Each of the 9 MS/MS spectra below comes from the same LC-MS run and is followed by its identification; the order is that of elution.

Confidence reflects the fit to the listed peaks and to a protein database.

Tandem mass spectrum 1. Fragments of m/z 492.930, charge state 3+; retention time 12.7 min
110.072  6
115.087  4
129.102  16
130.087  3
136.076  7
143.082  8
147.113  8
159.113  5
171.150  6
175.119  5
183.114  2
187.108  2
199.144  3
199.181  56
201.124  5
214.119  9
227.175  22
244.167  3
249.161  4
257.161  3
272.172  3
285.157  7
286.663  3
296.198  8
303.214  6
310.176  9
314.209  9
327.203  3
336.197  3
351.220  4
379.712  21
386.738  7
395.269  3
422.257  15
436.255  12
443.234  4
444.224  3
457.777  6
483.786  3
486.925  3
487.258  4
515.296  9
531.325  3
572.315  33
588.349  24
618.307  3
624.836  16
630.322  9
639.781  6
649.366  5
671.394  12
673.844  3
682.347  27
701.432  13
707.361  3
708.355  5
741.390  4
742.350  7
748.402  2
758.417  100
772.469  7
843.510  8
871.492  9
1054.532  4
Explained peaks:
682.347: y11++
624.836: y10++
129.102: y1-H2O
310.176: y2
147.113: y1
136.076: Imm-Y
649.366: y5
201.124: a2
487.258: p-NH3+++
486.925: p-H2O+++
130.087: y1-NH3
673.844: y11-NH3++
Candidate peptides:
1. LDGERKEPLEYK, good
PTMs: none
Looks chimeric with: AAAALGLKDR, 2+, precursor 493.29. Ions: b2 143.082, y1 175.119, b3 214.119, b4 285.157, y4 531.325, y5 588.349, y6 701.432, y7 772.469, y8 843.510

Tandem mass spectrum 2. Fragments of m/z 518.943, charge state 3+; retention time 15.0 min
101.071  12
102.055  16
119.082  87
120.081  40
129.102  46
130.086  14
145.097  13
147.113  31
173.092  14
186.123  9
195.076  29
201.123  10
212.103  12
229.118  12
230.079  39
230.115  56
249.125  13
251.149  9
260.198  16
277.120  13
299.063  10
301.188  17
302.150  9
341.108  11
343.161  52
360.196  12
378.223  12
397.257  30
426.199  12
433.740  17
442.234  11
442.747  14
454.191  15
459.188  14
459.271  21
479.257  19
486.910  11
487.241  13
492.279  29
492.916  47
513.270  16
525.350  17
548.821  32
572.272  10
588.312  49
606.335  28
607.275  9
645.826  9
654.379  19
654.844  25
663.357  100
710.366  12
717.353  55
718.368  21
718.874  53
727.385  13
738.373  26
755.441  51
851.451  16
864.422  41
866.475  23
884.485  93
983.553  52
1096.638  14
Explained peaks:
663.357: y11++
884.485: y7
230.115: b2
718.874: y12-NH3++
983.553: y8
343.161: internal NDL
755.441: y6
129.102: y1-H2O
230.079: internal ND
548.821: y9++
147.113: y1
397.257: y3
492.279: y8++
606.335: y10++
654.844: y11-NH3++
866.475: y7-H2O
433.740: y7-H2O++
525.350: y4
102.055: Imm-E
513.270: p-NH3+++
260.198: y2
459.188: b4
442.747: y7++
1096.638: y9
130.086: y1-NH3
727.385: y12++
229.118: internal DL
212.103: b2-H2O
101.071: Imm-Q
378.223: y6++
201.123: internal DL-CO
572.272: b5
251.149: internal HL
Candidate peptides:
1. TQNDLVETEKHLK, firm
PTMs: none
Looks chimeric with: ATFEEVQGR, 2+, precursor 518.76. Ions: b2 173.092, y3 360.196, y4 459.271, y5 588.312, y6 717.353, y7 864.422

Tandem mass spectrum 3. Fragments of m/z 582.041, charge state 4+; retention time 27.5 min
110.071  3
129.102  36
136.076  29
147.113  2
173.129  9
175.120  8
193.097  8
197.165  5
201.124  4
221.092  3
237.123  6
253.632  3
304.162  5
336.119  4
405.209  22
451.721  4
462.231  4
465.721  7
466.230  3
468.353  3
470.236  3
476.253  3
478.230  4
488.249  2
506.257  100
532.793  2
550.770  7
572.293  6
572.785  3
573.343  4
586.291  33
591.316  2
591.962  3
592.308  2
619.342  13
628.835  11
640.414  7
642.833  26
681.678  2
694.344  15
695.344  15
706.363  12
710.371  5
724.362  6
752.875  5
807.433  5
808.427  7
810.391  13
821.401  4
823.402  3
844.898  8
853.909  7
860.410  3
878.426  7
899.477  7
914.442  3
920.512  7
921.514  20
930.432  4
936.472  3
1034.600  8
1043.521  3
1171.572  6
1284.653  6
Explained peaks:
506.257: y4
586.291: b11++
136.076: Imm-Y
642.833: b12++
405.209: y3
619.342: y5
810.391: b15++
706.363: y6
173.129: internal SI-CO
175.120: y1
844.898: b16-H2O++
193.097: a2
465.721: b8++
878.426: y8
550.770: b10++
853.909: b16++
724.362: b13++
1284.653: b12
1171.572: b11
304.162: y2
752.875: b14++
336.119: internal YGD
478.230: b4
930.432: b8
821.401: y7
201.124: internal SI
221.092: b2
860.410: y8-H2O
110.071: Imm-H
253.632: y4++
1043.521: b9
488.249: y4-H2O
591.316: b5
Candidate peptides:
1. GYKELDSHIGAIYGDSITTER, firm
PTMs: none

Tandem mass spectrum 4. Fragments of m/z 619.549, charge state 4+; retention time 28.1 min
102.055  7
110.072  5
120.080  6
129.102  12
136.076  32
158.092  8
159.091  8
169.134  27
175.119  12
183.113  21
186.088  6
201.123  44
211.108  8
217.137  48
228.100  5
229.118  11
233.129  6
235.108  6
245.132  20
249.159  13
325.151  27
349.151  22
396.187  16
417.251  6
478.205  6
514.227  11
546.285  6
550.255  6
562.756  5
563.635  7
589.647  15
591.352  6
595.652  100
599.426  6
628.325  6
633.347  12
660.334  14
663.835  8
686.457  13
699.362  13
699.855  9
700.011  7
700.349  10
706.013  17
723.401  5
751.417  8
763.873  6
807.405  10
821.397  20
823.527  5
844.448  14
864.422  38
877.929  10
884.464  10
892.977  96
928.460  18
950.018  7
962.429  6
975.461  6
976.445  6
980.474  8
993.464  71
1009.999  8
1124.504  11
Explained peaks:
136.076: Imm-Y
821.397: y14++
928.460: y16++
706.013: y18+++
699.362: y12++
129.102: y1-H2O
877.929: y15++
663.835: y11++
980.474: y8
1009.999: y17++
102.055: Imm-E
763.873: y13++
120.080: Imm-F
628.325: y10++
591.352: y5
228.100: b3-H2O
Candidate peptides:
1. SGTNPYTLDEAAFKEEMTSQKK, firm
PTMs: none

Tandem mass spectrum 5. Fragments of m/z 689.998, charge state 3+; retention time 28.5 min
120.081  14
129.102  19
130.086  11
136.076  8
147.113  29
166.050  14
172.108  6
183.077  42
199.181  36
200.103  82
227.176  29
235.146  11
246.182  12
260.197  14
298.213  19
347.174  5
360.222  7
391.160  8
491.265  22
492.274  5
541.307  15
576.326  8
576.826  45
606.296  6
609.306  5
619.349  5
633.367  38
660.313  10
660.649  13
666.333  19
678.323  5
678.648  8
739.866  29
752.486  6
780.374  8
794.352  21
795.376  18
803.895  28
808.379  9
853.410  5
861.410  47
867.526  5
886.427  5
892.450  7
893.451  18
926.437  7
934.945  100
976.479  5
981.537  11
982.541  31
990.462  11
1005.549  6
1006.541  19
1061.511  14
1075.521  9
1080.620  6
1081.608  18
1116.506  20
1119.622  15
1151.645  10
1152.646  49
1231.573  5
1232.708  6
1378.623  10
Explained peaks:
934.945: y16++
200.103: b2
861.410: y15++
183.077: b2-NH3
147.113: y1
739.866: y13++
803.895: y14++
491.265: y4
794.352: y7
129.102: y1-H2O
666.333: b12++
795.376: y14-NH3++
1061.511: y10
120.081: Imm-F
246.182: y2
130.086: y1-NH3
391.160: internal QFD
360.222: y3
926.437: y16-NH3++
172.108: a2
606.296: y5
347.174: b3
609.306: y11++
Candidate peptides:
1. AQFDQFNRPAVGMDMNVK, firm
PTMs: none
Looks chimeric with: ILAVDDHQLILK, 2+, precursor 689.41. Ions: b2 227.176, y2 260.197, b3 298.213, b8 892.450, y8 981.537, y10 1151.645

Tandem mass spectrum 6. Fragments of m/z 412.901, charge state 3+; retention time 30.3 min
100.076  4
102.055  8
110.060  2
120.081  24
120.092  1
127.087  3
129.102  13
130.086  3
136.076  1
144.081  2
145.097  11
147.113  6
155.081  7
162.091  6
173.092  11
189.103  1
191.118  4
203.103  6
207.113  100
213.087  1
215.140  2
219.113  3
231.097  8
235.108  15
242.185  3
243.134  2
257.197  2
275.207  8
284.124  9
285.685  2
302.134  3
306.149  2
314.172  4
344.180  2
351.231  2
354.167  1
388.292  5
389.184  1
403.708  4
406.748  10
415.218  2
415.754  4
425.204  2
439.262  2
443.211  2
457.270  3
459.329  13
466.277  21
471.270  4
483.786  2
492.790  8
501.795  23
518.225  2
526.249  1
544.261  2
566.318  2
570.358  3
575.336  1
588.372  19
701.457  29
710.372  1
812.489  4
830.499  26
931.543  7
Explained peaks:
207.113: a2
701.457: y6
830.499: y7
120.081: Imm-F
501.795: y9++
466.277: y8++
588.372: y5
235.108: b2
459.329: y4
129.102: y1-H2O
145.097: internal AT-CO
173.092: internal AT
406.748: y7-H2O++
284.124: internal ATE-H2O
231.097: internal TE
275.207: y2
492.790: y9-H2O++
102.055: Imm-E
931.543: y8
155.081: internal AT-H2O
147.113: y1
203.103: internal TE-CO
388.292: y3
812.489: y7-H2O
314.172: internal LEA
191.118: internal FA-CO
415.754: y7++
302.134: internal ATE
457.270: y8-H2O++
242.185: internal LK
570.358: y5-H2O
219.113: internal FA
130.086: y1-NH3
215.140: internal EL-CO
306.149: b3
285.685: y5-H2O++
351.231: y6++
243.134: internal EL
518.225: b5-H2O
344.180: internal TEL
257.197: y2-H2O
443.211: internal ELEA
415.218: internal ATEL
213.087: internal TE-H2O
389.184: b4-H2O
575.336: y10++
Candidate peptides:
1. SFATELEALKK, firm
PTMs: none

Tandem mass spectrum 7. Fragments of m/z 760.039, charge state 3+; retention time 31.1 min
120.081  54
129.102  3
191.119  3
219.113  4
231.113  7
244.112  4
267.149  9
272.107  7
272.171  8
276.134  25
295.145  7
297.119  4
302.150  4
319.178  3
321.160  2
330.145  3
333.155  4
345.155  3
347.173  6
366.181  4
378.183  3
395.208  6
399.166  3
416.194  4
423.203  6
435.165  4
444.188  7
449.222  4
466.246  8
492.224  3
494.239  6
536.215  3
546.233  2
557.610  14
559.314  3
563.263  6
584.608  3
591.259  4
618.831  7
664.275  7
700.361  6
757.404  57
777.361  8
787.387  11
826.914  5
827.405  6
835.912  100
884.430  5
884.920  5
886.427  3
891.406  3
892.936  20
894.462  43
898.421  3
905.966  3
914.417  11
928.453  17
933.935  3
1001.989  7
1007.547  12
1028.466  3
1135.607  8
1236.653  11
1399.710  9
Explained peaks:
835.912: y13++
757.404: y6
120.081: Imm-F
894.462: y7
276.134: b3
892.936: y14++
928.453: y15++
1007.547: y8
787.387: y12++
1236.653: y10
267.149: internal FF-CO
1399.710: y11
466.246: a5
777.361: internal PC[+71.0371]YTQI
272.171: y2
1135.607: y9
295.145: internal FF
618.831: y10++
272.107: internal PC[+71.0371]
1001.989: y16++
664.275: internal PC[+71.0371]YTQ
700.361: y11++
395.208: a4
494.239: b5
827.405: y13-NH3++
423.203: b4
826.914: y13-H2O++
591.259: b6-NH3
244.112: internal PC[+71.0371]-CO
366.181: internal AFF
219.113: internal AF
333.155: internal FAN
536.215: internal PC[+71.0371]YT
191.119: internal AF-CO
Candidate peptides:
1. GAFFANPC[+71.0371]YTQIHPTC[+71.0371]IPR, good

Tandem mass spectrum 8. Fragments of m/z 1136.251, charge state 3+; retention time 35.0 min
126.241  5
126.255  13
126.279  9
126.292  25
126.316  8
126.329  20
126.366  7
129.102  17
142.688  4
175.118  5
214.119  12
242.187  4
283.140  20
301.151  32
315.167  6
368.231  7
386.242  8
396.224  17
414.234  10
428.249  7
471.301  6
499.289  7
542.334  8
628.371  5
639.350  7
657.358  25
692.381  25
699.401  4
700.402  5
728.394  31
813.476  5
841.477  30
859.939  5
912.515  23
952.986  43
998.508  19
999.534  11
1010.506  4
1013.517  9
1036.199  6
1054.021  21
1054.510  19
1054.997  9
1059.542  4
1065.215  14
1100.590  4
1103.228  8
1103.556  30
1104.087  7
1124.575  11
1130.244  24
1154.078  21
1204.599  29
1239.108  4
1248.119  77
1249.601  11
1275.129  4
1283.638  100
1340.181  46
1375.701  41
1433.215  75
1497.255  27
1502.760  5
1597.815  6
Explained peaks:
1283.638: y25++
1248.119: y24++
1433.215: y28++
1340.181: y26++
952.986: y18++
1375.701: y27++
301.151: b3
728.394: b7
841.477: b8
1103.556: y21++
1204.599: y23++
1497.255: y29++
657.358: b6
692.381: y13++
1130.244: p-H2O+++
912.515: b9
1054.021: y20++
1154.078: y22++
283.140: b3-H2O
396.224: b4-H2O
1065.215: y31+++
214.119: b2
999.534: b10
414.234: b4
1013.517: y10
542.334: b5
386.242: a4
1103.228: y32+++
639.350: b6-H2O
428.249: internal LKDA
1036.199: y30+++
315.167: internal NSL
175.118: y1
1502.760: b15
700.402: a7
859.939: y16++
1010.506: y19++
1275.129: y25-NH3++
1239.108: y24-H2O++
242.187: internal LK
1100.590: b11
Candidate peptides:
1. VNSLKDALASTTVSDSVYGDLTRPGQPMSIGAR, firm
PTMs: none

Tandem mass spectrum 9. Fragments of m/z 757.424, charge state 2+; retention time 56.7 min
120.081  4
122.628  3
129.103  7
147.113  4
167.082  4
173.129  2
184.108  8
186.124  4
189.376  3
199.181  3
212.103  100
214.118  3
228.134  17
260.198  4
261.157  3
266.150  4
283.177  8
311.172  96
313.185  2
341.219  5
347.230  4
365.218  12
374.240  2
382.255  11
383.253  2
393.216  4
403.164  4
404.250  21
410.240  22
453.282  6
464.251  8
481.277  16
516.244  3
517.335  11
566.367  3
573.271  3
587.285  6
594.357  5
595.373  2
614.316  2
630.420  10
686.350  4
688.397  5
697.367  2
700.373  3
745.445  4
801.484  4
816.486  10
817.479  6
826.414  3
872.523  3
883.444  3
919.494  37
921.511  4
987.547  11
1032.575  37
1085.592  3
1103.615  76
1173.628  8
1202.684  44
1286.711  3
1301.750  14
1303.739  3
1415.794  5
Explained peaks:
228.134: b2
987.547: y9
1173.628: y10
129.103: y1-H2O
688.397: y6
341.219: b3
147.113: y1
801.484: y7
872.523: y8
1286.711: y11
261.157: y2
374.240: y3
Candidate peptides:
1. INLWDAISNLINK, good
PTMs: none

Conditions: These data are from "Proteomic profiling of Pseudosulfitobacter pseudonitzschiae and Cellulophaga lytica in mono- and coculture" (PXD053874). Species in the dataset: Cellulophaga lytica and Pseudosulfitobacter pseudonitzschiae. The sample: material: cells from agar colonies; medium: RMAR agar (1.2% agar). enzyme=trypsin. Precursors were fragmented using HCD; instrument: Orbitrap Exploris 480.